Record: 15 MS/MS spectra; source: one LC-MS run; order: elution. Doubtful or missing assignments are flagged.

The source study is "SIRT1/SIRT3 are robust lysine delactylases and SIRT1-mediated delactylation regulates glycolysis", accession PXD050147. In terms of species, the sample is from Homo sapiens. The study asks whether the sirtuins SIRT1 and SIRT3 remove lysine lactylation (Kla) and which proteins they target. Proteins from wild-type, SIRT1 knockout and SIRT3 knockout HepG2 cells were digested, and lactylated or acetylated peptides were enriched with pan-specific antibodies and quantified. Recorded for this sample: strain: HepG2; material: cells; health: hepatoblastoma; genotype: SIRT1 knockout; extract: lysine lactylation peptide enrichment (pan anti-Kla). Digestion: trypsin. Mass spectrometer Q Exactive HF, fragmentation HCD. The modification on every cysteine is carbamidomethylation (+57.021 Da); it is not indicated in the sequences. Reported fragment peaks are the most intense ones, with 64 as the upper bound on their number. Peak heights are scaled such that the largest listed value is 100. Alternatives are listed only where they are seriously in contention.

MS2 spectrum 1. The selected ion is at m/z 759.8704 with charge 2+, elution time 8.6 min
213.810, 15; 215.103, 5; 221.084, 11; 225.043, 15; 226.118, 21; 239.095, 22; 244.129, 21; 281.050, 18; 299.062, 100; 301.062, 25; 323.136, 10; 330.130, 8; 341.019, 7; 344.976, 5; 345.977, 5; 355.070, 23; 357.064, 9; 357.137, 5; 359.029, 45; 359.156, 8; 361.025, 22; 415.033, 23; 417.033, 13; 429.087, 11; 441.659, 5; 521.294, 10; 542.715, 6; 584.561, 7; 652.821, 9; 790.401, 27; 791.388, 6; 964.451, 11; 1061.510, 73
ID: VDDKPSSPGDSSK(+72.02)K
Reliability: less likely
Fragment assignments:
213.810, 15 unassigned; 215.103, 5 b(2); 221.084, 11 unassigned; 225.043, 15 unassigned; 226.118, 21 unassigned; 239.095, 22 unassigned; 244.129, 21 unassigned; 281.050, 18 unassigned; 299.062, 100 unassigned; 301.062, 25 unassigned; 323.136, 10 unassigned; 330.130, 8 b(3); 341.019, 7 unassigned; 344.976, 5 unassigned; 345.977, 5 unassigned; 355.070, 23 unassigned; 357.064, 9 unassigned; 357.137, 5 unassigned; 359.029, 45 unassigned; 359.156, 8 internal DDK; 361.025, 22 unassigned; 415.033, 23 unassigned; 417.033, 13 unassigned; 429.087, 11 unassigned; 441.659, 5 unassigned; 521.294, 10 y(4); 542.715, 6 unassigned; 584.561, 7 unassigned; 652.821, 9 y(12)^2; 790.401, 27 y(7); 791.388, 6 unassigned; 964.451, 11 unassigned; 1061.510, 73 y(10)

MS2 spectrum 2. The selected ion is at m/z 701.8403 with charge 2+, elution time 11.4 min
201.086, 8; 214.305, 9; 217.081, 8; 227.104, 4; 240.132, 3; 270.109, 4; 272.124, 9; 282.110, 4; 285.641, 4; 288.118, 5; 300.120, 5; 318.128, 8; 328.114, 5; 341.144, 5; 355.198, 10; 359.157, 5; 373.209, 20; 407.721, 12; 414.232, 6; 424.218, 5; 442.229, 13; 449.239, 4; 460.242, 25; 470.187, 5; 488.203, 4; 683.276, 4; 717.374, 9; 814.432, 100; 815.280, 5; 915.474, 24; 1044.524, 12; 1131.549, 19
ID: AAESETPGK(+72.02)SPEK
Reliability: more likely than not
Fragment assignments:
201.086, 8 internal AE; 214.305, 9 unassigned; 217.081, 8 internal ES; 227.104, 4 internal PE; 240.132, 3 unassigned; 270.109, 4 internal AES-H2O; 272.124, 9 b(3); 282.110, 4 unassigned; 285.641, 4 unassigned; 288.118, 5 internal AES; 300.120, 5 internal SET-H2O; 318.128, 8 internal SET; 328.114, 5 unassigned; 341.144, 5 b(4)-H2O; 355.198, 10 y(3)-H2O; 359.157, 5 b(4); 373.209, 20 y(3); 407.721, 12 y(7)^2; 414.232, 6 unassigned; 424.218, 5 unassigned; 442.229, 13 y(4)-H2O; 449.239, 4 y(8)-H2O^2; 460.242, 25 y(4); 470.187, 5 b(5)-H2O; 488.203, 4 b(5); 683.276, 4 unassigned; 717.374, 9 y(6); 814.432, 100 y(7); 815.280, 5 unassigned; 915.474, 24 y(8); 1044.524, 12 y(9); 1131.549, 19 y(10)

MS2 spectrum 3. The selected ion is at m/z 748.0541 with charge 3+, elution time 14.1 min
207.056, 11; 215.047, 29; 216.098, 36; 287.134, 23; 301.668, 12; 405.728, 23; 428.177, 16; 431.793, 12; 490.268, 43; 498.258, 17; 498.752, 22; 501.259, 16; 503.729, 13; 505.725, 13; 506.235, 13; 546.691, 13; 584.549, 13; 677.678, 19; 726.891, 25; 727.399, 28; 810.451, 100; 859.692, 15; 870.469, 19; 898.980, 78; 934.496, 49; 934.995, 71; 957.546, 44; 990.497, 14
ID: SASQAGSK(+72.02)SQAVEKPPSEKPR with an M+1 precursor
Reliability: less likely
Fragment assignments:
207.056, 11 unassigned; 215.047, 29 unassigned; 216.098, 36 internal AGS; 287.134, 23 internal ASQ; 301.668, 12 unassigned; 405.728, 23 y(7)^2; 428.177, 16 b(5)-NH3; 431.793, 12 unassigned; 490.268, 43 unassigned; 498.258, 17 unassigned; 498.752, 22 unassigned; 501.259, 16 unassigned; 503.729, 13 unassigned; 505.725, 13 unassigned; 506.235, 13 unassigned; 546.691, 13 unassigned; 584.549, 13 unassigned; 677.678, 19 unassigned; 726.891, 25 y(13)^2; 727.399, 28 y(13)^2 isotope; 810.451, 100 y(7); 859.692, 15 unassigned; 870.469, 19 y(15)^2; 898.980, 78 y(16)^2; 934.496, 49 y(17)^2; 934.995, 71 y(17)^2 isotope; 957.546, 44 unassigned; 990.497, 14 unassigned

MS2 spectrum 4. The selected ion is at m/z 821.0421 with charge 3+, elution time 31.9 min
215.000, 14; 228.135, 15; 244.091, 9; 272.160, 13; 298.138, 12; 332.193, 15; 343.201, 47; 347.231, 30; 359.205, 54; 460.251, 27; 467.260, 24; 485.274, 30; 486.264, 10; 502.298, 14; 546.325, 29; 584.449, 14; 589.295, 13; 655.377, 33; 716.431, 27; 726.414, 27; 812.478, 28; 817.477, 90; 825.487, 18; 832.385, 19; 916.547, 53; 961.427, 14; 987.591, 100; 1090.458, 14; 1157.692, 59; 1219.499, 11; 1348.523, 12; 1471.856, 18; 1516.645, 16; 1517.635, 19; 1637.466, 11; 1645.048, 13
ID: AAK(+72.02)LSEGSQPAEEEEDQETPSR with an M+1 precursor
Reliability: about even
Fragment assignments:
215.000, 14 unassigned; 228.135, 15 unassigned; 244.091, 9 unassigned; 272.160, 13 b(5)^2; 298.138, 12 internal PAE; 332.193, 15 unassigned; 343.201, 47 b(3); 347.231, 30 unassigned; 359.205, 54 y(3); 460.251, 27 y(4); 467.260, 24 unassigned; 485.274, 30 unassigned; 486.264, 10 unassigned; 502.298, 14 unassigned; 546.325, 29 unassigned; 584.449, 14 unassigned; 589.295, 13 y(5); 655.377, 33 unassigned; 716.431, 27 unassigned; 726.414, 27 unassigned; 812.478, 28 unassigned; 817.477, 90 unassigned; 825.487, 18 unassigned; 832.385, 19 y(7); 916.547, 53 unassigned; 961.427, 14 y(8); 987.591, 100 unassigned; 1090.458, 14 y(9); 1157.692, 59 unassigned; 1219.499, 11 y(10); 1348.523, 12 unassigned; 1471.856, 18 unassigned; 1516.645, 16 y(13); 1517.635, 19 unassigned; 1637.466, 11 unassigned; 1645.048, 13 unassigned

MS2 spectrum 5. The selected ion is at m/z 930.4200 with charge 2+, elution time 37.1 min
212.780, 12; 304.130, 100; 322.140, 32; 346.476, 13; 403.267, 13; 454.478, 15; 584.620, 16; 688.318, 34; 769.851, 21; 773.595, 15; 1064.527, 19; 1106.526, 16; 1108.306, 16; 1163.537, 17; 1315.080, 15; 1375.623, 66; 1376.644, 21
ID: SSFYPDGGDQETAK(+72.02)TGK
Reliability: less likely
Runners-up: SSFYPDGGDQETAKTGK(+72.02) [less likely]
Positional isomers that this scan does not fully resolve.
Fragment assignments (first sequence):
212.780, 12 unassigned; 304.130, 100 b(3)-H2O; 322.140, 32 b(3); 346.476, 13 unassigned; 403.267, 13 unassigned; 454.478, 15 unassigned; 584.620, 16 unassigned; 688.318, 34 y(13)^2; 769.851, 21 y(14)^2; 773.595, 15 unassigned; 1064.527, 19 unassigned; 1106.526, 16 y(10); 1108.306, 16 unassigned; 1163.537, 17 y(11); 1315.080, 15 unassigned; 1375.623, 66 y(13); 1376.644, 21 unassigned

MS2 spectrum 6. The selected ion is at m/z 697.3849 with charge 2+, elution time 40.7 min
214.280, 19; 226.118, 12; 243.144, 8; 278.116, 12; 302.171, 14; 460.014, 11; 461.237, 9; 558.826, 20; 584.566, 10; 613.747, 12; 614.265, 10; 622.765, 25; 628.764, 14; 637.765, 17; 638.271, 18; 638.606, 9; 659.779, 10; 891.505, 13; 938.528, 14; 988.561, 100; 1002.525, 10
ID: YNKPAFLK(+72.02)NAR
Reliability: less likely
Fragment assignments:
214.280, 19 unassigned; 226.118, 12 unassigned; 243.144, 8 unassigned; 278.116, 12 b(2); 302.171, 14 unassigned; 460.014, 11 unassigned; 461.237, 9 unassigned; 558.826, 20 y(9)^2; 584.566, 10 unassigned; 613.747, 12 unassigned; 614.265, 10 unassigned; 622.765, 25 unassigned; 628.764, 14 unassigned; 637.765, 17 unassigned; 638.271, 18 unassigned; 638.606, 9 unassigned; 659.779, 10 unassigned; 891.505, 13 y(7); 938.528, 14 unassigned; 988.561, 100 y(8); 1002.525, 10 unassigned

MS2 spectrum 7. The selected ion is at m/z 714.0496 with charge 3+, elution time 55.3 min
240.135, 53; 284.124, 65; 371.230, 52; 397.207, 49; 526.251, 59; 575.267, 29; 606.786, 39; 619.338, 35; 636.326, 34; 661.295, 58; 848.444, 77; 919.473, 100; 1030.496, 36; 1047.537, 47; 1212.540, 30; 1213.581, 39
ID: EKLPGELEPVQATQNK(+72.02)TGK with an M+1 precursor
Reliability: about even
Fragment assignments:
240.135, 53 b(2)-H2O; 284.124, 65 internal PGE; 371.230, 52 b(3); 397.207, 49 internal LPGE; 526.251, 59 internal PGELE; 575.267, 29 unassigned; 606.786, 39 unassigned; 619.338, 35 y(5); 636.326, 34 b(6)-H2O; 661.295, 58 unassigned; 848.444, 77 y(7); 919.473, 100 y(8); 1030.496, 36 unassigned; 1047.537, 47 y(9); 1212.540, 30 unassigned; 1213.581, 39 unassigned

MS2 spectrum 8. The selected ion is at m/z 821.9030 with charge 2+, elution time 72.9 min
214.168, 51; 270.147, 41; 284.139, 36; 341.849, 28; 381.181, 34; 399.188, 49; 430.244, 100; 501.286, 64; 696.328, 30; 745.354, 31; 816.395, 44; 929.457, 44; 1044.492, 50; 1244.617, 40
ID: PATEK(+72.02)DLAEDAPWK
Reliability: highly likely
Modifications: lactylation on K5
Bond coverage: 8 of 13
Protein match: Filamin-A (FLNA, P21333)
Specificity: one end was not made by the enzyme
Fragment assignments:
214.168, 51 unassigned; 270.147, 41 b(3); 284.139, 36 internal PW; 341.849, 28 unassigned; 381.181, 34 b(4)-H2O; 399.188, 49 b(4); 430.244, 100 y(3); 501.286, 64 y(4); 696.328, 30 b(6)-H2O; 745.354, 31 y(6); 816.395, 44 y(7); 929.457, 44 y(8); 1044.492, 50 y(9); 1244.617, 40 y(10)

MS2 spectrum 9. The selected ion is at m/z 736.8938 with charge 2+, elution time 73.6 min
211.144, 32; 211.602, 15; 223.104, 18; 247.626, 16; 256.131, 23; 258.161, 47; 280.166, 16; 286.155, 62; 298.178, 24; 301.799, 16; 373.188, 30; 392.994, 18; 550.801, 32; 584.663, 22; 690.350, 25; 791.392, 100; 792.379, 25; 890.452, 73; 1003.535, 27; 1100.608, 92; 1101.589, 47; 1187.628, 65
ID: VWSPLVTEEGK(+72.02)R
Reliability: highly likely
Modifications: lactylation on K11
Bond coverage: 6 of 11
Protein match: PDZ and LIM domain protein 1 (PDLIM1, O00151)
Fragment assignments:
211.144, 32 internal PL; 211.602, 15 unassigned; 223.104, 18 unassigned; 247.626, 16 unassigned; 256.131, 23 unassigned; 258.161, 47 a(2); 280.166, 16 internal SPL-H2O; 286.155, 62 b(2); 298.178, 24 internal SPL; 301.799, 16 unassigned; 373.188, 30 b(3); 392.994, 18 unassigned; 550.801, 32 y(9)^2; 584.663, 22 unassigned; 690.350, 25 y(5); 791.392, 100 y(6); 792.379, 25 unassigned; 890.452, 73 y(7); 1003.535, 27 y(8); 1100.608, 92 y(9); 1101.589, 47 unassigned; 1187.628, 65 y(10)

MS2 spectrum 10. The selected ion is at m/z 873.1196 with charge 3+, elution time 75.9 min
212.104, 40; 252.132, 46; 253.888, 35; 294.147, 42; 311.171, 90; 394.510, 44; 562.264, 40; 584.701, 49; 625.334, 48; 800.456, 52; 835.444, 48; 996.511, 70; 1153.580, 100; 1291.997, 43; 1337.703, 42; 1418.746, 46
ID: NPVNK(+72.02)GTTTVDGAGFGIDRPAELSK with an M+1 precursor
Reliability: about even
Fragment assignments:
212.104, 40 b(2); 252.132, 46 unassigned; 253.888, 35 unassigned; 294.147, 42 b(3)-NH3; 311.171, 90 b(3); 394.510, 44 unassigned; 562.264, 40 unassigned; 584.701, 49 unassigned; 625.334, 48 b(5); 800.456, 52 y(7); 835.444, 48 unassigned; 996.511, 70 y(20)^2; 1153.580, 100 y(22)^2; 1291.997, 43 unassigned; 1337.703, 42 unassigned; 1418.746, 46 unassigned

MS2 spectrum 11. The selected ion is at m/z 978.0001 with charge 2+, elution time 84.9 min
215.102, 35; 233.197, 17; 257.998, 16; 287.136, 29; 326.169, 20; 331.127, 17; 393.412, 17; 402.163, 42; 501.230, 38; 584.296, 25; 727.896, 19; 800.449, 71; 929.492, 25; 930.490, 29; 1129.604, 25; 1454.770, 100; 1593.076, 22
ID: VDTNAPDLSLEGPEGK(+72.02)LK
Reliability: less likely
Fragment assignments:
215.102, 35 b(2); 233.197, 17 unassigned; 257.998, 16 unassigned; 287.136, 29 internal TNA; 326.169, 20 internal PDL; 331.127, 17 internal DTN; 393.412, 17 unassigned; 402.163, 42 internal DTNA; 501.230, 38 b(5); 584.296, 25 unassigned; 727.896, 19 y(13)^2; 800.449, 71 y(7); 929.492, 25 y(8); 930.490, 29 y(8) isotope; 1129.604, 25 y(10); 1454.770, 100 y(13); 1593.076, 22 unassigned

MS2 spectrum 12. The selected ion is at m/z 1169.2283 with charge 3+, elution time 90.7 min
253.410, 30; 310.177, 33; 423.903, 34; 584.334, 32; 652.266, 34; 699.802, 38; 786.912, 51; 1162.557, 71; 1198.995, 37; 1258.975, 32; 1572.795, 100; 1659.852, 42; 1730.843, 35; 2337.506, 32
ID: SSSSSSQPEHSAMLVSTAASPSLIK(+72.02)ETTTGYYK with an M+1 precursor
Reliability: about even
Fragment assignments:
253.410, 30 unassigned; 310.177, 33 y(2); 423.903, 34 unassigned; 584.334, 32 unassigned; 652.266, 34 b(13)^2; 699.802, 38 b(14)-H2O^2; 786.912, 51 y(13)^2; 1162.557, 71 y(9); 1198.995, 37 unassigned; 1258.975, 32 unassigned; 1572.795, 100 unassigned; 1659.852, 42 y(14); 1730.843, 35 unassigned; 2337.506, 32 unassigned

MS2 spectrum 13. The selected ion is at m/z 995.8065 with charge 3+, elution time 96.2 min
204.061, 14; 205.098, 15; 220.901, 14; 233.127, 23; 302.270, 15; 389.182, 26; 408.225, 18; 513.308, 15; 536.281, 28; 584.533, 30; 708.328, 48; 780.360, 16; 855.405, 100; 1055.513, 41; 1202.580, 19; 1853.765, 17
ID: FGVSSSSSGPSQTLTSTGNFK(+72.02)FGDQGGFK with an M+1 precursor
Reliability: about even
Fragment assignments:
204.061, 14 unassigned; 205.098, 15 b(2); 220.901, 14 unassigned; 233.127, 23 unassigned; 302.270, 15 unassigned; 389.182, 26 unassigned; 408.225, 18 y(4); 513.308, 15 unassigned; 536.281, 28 y(5); 584.533, 30 unassigned; 708.328, 48 y(7); 780.360, 16 unassigned; 855.405, 100 y(8); 1055.513, 41 y(9); 1202.580, 19 y(10); 1853.765, 17 unassigned

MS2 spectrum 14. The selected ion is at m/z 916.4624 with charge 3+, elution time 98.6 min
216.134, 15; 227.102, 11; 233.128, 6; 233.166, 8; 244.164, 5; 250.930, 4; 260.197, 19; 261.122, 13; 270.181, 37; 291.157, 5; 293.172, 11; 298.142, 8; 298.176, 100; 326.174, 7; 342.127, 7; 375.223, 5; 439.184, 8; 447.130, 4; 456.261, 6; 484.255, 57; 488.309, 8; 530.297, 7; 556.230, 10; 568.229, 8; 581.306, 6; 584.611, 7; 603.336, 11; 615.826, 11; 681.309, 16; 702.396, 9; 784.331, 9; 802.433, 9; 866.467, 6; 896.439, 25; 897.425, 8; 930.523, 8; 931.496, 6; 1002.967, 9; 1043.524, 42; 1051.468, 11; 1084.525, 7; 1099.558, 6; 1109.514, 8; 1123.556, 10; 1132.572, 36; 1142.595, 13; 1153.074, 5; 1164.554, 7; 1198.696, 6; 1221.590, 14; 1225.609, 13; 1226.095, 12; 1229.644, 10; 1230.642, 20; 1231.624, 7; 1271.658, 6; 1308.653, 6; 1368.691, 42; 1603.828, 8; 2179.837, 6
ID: PK(+72.02)WPPEDEISKPEVPEDVDLDLK
Reliability: highly likely
Modifications: lactylation on K2
Bond coverage: 13 of 22
Protein match: LIM domain and actin-binding protein 1 (LIMA1, Q9UHB6)
Fragment assignments:
216.134, 15 internal SK; 227.102, 11 internal PE; 233.128, 6 unassigned; 233.166, 8 unassigned; 244.164, 5 unassigned; 250.930, 4 unassigned; 260.197, 19 y(2); 261.122, 13 unassigned; 270.181, 37 a(2); 291.157, 5 b(4)^2; 293.172, 11 unassigned; 298.142, 8 unassigned; 298.176, 100 b(2); 326.174, 7 internal PEV; 342.127, 7 internal PED; 375.223, 5 y(3); 439.184, 8 internal PPED; 447.130, 4 unassigned; 456.261, 6 a(3); 484.255, 57 b(3); 488.309, 8 y(4); 530.297, 7 unassigned; 556.230, 10 unassigned; 568.229, 8 internal PPEDE; 581.306, 6 b(4); 584.611, 7 unassigned; 603.336, 11 y(5); 615.826, 11 unassigned; 681.309, 16 internal PPEDEI; 702.396, 9 y(6); 784.331, 9 unassigned; 802.433, 9 unassigned; 866.467, 6 unassigned; 896.439, 25 unassigned; 897.425, 8 unassigned; 930.523, 8 unassigned; 931.496, 6 unassigned; 1002.967, 9 unassigned; 1043.524, 42 y(9); 1051.468, 11 b(8); 1084.525, 7 unassigned; 1099.558, 6 unassigned; 1109.514, 8 unassigned; 1123.556, 10 y(20)-H2O^2; 1132.572, 36 y(20)^2; 1142.595, 13 y(10); 1153.074, 5 unassigned; 1164.554, 7 b(9); 1198.696, 6 unassigned; 1221.590, 14 unassigned; 1225.609, 13 y(21)^2; 1226.095, 12 unassigned; 1229.644, 10 unassigned; 1230.642, 20 unassigned; 1231.624, 7 unassigned; 1271.658, 6 unassigned; 1308.653, 6 unassigned; 1368.691, 42 y(12); 1603.828, 8 unassigned; 2179.837, 6 unassigned

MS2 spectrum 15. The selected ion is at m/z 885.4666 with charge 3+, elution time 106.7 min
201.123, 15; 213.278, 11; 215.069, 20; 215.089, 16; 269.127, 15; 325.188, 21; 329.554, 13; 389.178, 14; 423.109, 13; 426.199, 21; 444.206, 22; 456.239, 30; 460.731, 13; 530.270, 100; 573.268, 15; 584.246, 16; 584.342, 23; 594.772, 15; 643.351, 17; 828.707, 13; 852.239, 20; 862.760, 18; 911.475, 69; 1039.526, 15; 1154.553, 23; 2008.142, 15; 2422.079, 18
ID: DINTFLGTPVQK(+72.02)LDQPGNLPGSNR with an M+1 precursor
Reliability: about even
Fragment assignments:
201.123, 15 a(2); 213.278, 11 unassigned; 215.069, 20 unassigned; 215.089, 16 unassigned; 269.127, 15 unassigned; 325.188, 21 internal PVQ; 329.554, 13 unassigned; 389.178, 14 unassigned; 423.109, 13 unassigned; 426.199, 21 b(4)-H2O; 444.206, 22 b(4); 456.239, 30 y(9)^2; 460.731, 13 unassigned; 530.270, 100 y(5); 573.268, 15 b(5)-H2O; 584.246, 16 unassigned; 584.342, 23 unassigned; 594.772, 15 unassigned; 643.351, 17 y(6); 828.707, 13 unassigned; 852.239, 20 unassigned; 862.760, 18 unassigned; 911.475, 69 y(9); 1039.526, 15 y(10); 1154.553, 23 y(11); 2008.142, 15 unassigned; 2422.079, 18 unassigned